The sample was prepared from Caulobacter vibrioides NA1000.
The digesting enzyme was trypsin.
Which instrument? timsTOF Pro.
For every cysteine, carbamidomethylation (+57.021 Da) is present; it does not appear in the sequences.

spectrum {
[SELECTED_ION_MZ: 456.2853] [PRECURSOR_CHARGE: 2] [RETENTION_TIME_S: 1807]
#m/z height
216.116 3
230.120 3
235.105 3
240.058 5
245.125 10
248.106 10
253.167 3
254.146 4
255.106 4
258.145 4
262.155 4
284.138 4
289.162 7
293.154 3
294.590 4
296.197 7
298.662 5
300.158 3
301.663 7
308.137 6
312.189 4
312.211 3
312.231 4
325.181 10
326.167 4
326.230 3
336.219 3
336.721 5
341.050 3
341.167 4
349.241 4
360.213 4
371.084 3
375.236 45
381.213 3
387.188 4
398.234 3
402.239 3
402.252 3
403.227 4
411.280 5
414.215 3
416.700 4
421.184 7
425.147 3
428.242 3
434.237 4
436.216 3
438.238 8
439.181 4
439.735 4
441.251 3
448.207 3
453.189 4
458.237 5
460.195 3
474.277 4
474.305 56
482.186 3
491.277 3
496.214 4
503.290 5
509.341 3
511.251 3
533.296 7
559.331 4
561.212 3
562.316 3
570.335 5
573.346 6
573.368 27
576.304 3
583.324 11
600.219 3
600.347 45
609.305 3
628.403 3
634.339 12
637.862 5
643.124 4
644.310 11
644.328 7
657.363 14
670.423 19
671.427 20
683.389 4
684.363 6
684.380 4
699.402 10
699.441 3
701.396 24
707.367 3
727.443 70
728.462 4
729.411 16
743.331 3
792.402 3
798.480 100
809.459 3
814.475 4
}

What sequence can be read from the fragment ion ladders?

The precursor is at m/z 456.2853, its charge is 2+, and its neutral mass is 910.556 Da.

y series (read from the C-terminus; start 19.018, water plus a proton):
y2 262.155: +243.137 = possibly D + K, or R + S
y3 375.236: +113.081 = L/I
y4 474.305: +99.069 = V
y5 573.368: +99.063 = V
y6 670.423: +97.055 = P
y7 727.443: +57.020 = G
y8 798.480: +71.037 = A
Beyond the last y ion, up to the whole peptide (MH+): 113.08 = L/I

Partial sequence: LAGPVVL[gap 243.137]. I and L are not distinguished.

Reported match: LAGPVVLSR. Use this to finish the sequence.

- SR: calculated 243.133, observed 243.137
Its calculated mass is 910.560 Da, and the precursor gives 910.556.

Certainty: 0.99
Fragment assignments: 245.125 y2-NH3, 262.155 y2, 296.197 int(PVV), 375.236 y3, 474.305 y4, 573.368 y5, 670.423 y6, 727.443 y7, 798.480 y8